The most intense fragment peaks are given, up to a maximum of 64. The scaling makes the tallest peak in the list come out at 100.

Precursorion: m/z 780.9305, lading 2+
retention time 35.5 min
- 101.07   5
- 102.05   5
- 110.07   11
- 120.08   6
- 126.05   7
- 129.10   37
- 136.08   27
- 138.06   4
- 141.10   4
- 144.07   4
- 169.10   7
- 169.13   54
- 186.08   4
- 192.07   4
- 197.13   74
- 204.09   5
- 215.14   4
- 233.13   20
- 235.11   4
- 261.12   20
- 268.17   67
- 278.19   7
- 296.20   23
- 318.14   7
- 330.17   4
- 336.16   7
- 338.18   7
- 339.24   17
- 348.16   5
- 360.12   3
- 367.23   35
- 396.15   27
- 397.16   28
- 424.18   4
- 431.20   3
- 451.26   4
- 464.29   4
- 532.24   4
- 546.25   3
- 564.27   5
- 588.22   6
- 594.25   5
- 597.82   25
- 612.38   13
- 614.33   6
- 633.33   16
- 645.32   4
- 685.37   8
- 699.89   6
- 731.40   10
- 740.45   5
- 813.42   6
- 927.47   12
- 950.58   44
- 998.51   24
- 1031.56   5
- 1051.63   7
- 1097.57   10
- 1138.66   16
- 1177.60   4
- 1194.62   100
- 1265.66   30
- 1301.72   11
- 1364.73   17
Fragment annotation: 338.18 = y2; 451.26 = y3; 614.33 = y4; 685.37 = y5; 813.42 = y6; 927.47 = y7; 998.51 = y8; 1097.57 = y9; 1194.62 = y10; 597.82 = y10^2; 1265.66 = y11; 633.33 = y11^2; 1364.73 = y12; 731.40 = y13^2; 197.13 = b2; 296.20 = b3; 367.23 = b4; 464.29 = b5; 1177.60 = y10-NH3; 278.19 = b3-H2O; 169.13 = a2; 339.24 = a4; 141.10 = int(AP-CO); 169.10 = int(AP); 268.17 = int(PVA); 101.07 = Q immonium; 136.08 = Y immonium
Plausible peptides: {"VPVAPVANQAYIRY": 0.99}
PTMs: none
Chemical formula: C73H113N19O19
Theoretical neutral mass: 1559.8460 Da
Mass error: +0.3 ppm
Backbone bonds with an ion: 12 of 13
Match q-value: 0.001
Protein match: Larval cuticle protein A2B-like (LOC103516677, A0A1S3DFD7)
Location: 129-142
Stretches of unproven order: R13-Y14
Probably mixed in: YPYSTPIQPVVRAA, charge 2, m/z 781.42; its peaks: 261.12 = b2; 424.18 = b3; 612.38 = y6; 950.58 = y9; 1051.63 = y10; 1138.66 = y11; 1301.72 = y12

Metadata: The sample analysed here came from Diaphorina citri. The workflow contained no protease digestion step. Analysis was carried out on Orbitrap Fusion Lumos.